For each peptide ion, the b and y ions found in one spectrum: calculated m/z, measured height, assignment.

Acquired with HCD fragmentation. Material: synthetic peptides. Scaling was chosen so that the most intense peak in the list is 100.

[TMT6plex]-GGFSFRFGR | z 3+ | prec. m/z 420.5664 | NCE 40
m/z: 344.213 | I: 100 b2
m/z: 175.119 | I: 75 y1
m/z: 379.209 | I: 68 y3
m/z: 491.282 | I: 65 b3
m/z: 578.314 | I: 43 b4
m/z: 232.140 | I: 31 y2
m/z: 287.192 | I: 19 b1
m/z: 441.245 | I: 8 b6++
m/z: 487.254 | I: 8 y8++
m/z: 725.382 | I: 7 b5
m/z: 341.693 | I: 6 y5++
m/z: 385.209 | I: 6 y6++
m/z: 458.743 | I: 5 y7++
m/z: 268.159 | I: 3 y4++
m/z: 769.410 | I: 1 y6

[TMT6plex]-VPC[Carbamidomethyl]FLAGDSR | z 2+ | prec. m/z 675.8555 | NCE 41
m/z: 262.151 | I: 100 y2
m/z: 329.239 | I: 37 b1
m/z: 175.119 | I: 34 y1
m/z: 1022.472 | I: 29 y9
m/z: 733.390 | I: 10 b4
m/z: 586.322 | I: 9 b3
m/z: 618.321 | I: 6 y6
m/z: 765.389 | I: 6 y7
m/z: 505.237 | I: 5 y5
m/z: 925.420 | I: 5 y8
m/z: 846.474 | I: 4 b5
m/z: 434.199 | I: 3 y4
m/z: 1176.592 | I: 3 b9
m/z: 917.512 | I: 2 b6
m/z: 1089.560 | I: 1 b8

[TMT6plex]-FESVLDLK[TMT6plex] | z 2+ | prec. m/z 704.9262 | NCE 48
m/z: 593.313 | I: 100 b3
m/z: 489.360 | I: 93 y2
m/z: 506.281 | I: 86 b2
m/z: 377.239 | I: 65 b1
m/z: 376.276 | I: 63 y1
m/z: 920.493 | I: 38 b6
m/z: 692.382 | I: 32 b4
m/z: 604.387 | I: 19 y3
m/z: 717.471 | I: 12 y4
m/z: 805.466 | I: 10 b5
m/z: 903.571 | I: 4 y6
m/z: 816.539 | I: 3 y5
m/z: 1032.614 | I: 2 y7
m/z: 1033.577 | I: 2 b7

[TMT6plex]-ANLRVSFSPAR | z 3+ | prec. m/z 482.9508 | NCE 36
m/z: 509.306 | I: 100 b7++
m/z: 415.250 | I: 63 b2
m/z: 664.341 | I: 55 y6
m/z: 342.721 | I: 54 b4++
m/z: 430.241 | I: 47 y4
m/z: 763.410 | I: 39 y7
m/z: 528.334 | I: 32 b3
m/z: 301.207 | I: 13 b1
m/z: 577.309 | I: 13 y5
m/z: 175.119 | I: 12 y1
m/z: 601.348 | I: 11 b9++
m/z: 215.624 | I: 10 y4++
m/z: 636.867 | I: 10 b10++
m/z: 392.256 | I: 7 b5++
m/z: 516.801 | I: 7 y9++
m/z: 573.823 | I: 7 y10++
m/z: 460.259 | I: 6 y8++

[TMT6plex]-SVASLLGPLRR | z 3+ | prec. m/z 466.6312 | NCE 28
m/z: 687.424 | I: 100 b5
m/z: 612.387 | I: 89 b10++
m/z: 574.340 | I: 73 b4
m/z: 175.119 | I: 69 y1
m/z: 299.693 | I: 66 y5++
m/z: 598.378 | I: 62 y5
m/z: 541.357 | I: 41 y4
m/z: 271.182 | I: 37 y4++
m/z: 356.235 | I: 36 y6++
m/z: 456.293 | I: 17 y8++
m/z: 487.308 | I: 15 b3
m/z: 800.508 | I: 14 b6
m/z: 857.529 | I: 12 b7
m/z: 711.462 | I: 11 y6
m/z: 412.777 | I: 9 y7++
m/z: 317.202 | I: 6 b1
m/z: 416.271 | I: 5 b2
m/z: 331.220 | I: 4 y2
m/z: 491.811 | I: 4 y9++

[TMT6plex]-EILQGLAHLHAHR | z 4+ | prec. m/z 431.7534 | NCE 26
m/z: 472.297 | I: 100 b2
m/z: 506.283 | I: 83 y9++
m/z: 585.381 | I: 46 b3
m/z: 359.213 | I: 22 b1
m/z: 421.231 | I: 21 y7++
m/z: 520.274 | I: 21 y4
m/z: 570.313 | I: 16 y10++
m/z: 385.712 | I: 15 y6++
m/z: 633.358 | I: 15 y5
m/z: 383.215 | I: 10 y3
m/z: 175.119 | I: 9 y1
m/z: 477.773 | I: 8 y8++
m/z: 312.178 | I: 5 y2
m/z: 337.858 | I: 3 y9+++
m/z: 713.440 | I: 3 b4
m/z: 841.454 | I: 3 y7
m/z: 281.156 | I: 2 y7+++
m/z: 317.183 | I: 2 y5++
m/z: 626.855 | I: 2 y11++
m/z: 260.641 | I: 1 y4++
m/z: 318.851 | I: 1 y8+++

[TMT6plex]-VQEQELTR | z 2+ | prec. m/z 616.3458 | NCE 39
m/z: 175.119 | I: 100 y1
m/z: 843.441 | I: 71 b5
m/z: 329.239 | I: 40 b1
m/z: 586.340 | I: 36 b3
m/z: 903.453 | I: 32 y7
m/z: 457.297 | I: 31 b2
m/z: 714.398 | I: 28 b4
m/z: 389.251 | I: 27 y3
m/z: 646.352 | I: 22 y5
m/z: 1057.573 | I: 19 b7
m/z: 956.525 | I: 16 b6
m/z: 775.394 | I: 9 y6
m/z: 276.167 | I: 8 y2
m/z: 518.293 | I: 5 y4

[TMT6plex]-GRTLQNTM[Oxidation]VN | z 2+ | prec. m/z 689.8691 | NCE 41
m/z: 500.790 | I: 100 b7++
m/z: 133.061 | I: 37 y1
m/z: 450.267 | I: 36 b6++
m/z: 899.526 | I: 24 b6
m/z: 1000.574 | I: 23 b7
m/z: 393.245 | I: 21 b5++
m/z: 574.308 | I: 18 b8++
m/z: 785.483 | I: 15 b5
m/z: 232.129 | I: 13 y2
m/z: 657.424 | I: 10 b4
m/z: 443.293 | I: 7 b2
m/z: 544.340 | I: 5 b3
m/z: 379.165 | I: 2 y3